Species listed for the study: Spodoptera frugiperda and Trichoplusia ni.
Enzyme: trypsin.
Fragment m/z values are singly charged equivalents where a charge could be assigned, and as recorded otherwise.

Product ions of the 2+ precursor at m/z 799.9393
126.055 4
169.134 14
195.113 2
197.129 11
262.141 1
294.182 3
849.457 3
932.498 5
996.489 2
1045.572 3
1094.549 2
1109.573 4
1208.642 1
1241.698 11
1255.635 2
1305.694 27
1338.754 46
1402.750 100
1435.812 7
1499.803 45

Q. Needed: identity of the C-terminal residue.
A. Arginine [R].

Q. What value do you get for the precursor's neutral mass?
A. The calculation (m/z − 1.00728) × 2 returns 1597.864 Da.

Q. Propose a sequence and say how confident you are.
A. VPPPVIM(ox)VQNVSFR (almost certain, 99%)

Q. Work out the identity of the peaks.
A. 1402.750 is y12, 1338.754 is y12-CH4SO, 1499.803 is y13, 1305.694 is y11, 169.134 is a2, 1241.698 is y11-CH4SO, 197.129 is b2, 1435.812 is y13-CH4SO, 932.498 is y8-CH4SO, 1109.573 is y9, 294.182 is b3, 849.457 is y7, 1045.572 is y9-CH4SO, 195.113 is internal-PP, 996.489 is y8, 1208.642 is y10

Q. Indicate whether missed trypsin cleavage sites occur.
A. None.

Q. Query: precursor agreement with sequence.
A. Calc. m/z 799.9398, error -0.6 ppm.

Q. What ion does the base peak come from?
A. m/z 1402.750 is labelled y12, which refers to the last 12 residues (PPVIMVQNVSFR), charge 1+.

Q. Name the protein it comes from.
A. ATP-binding cassette sub-family F member 2 (SFRICE_012479, A0A2H1VII9, Spodoptera frugiperda), residues 389 to 402; number of other genes with the same peptide: 2.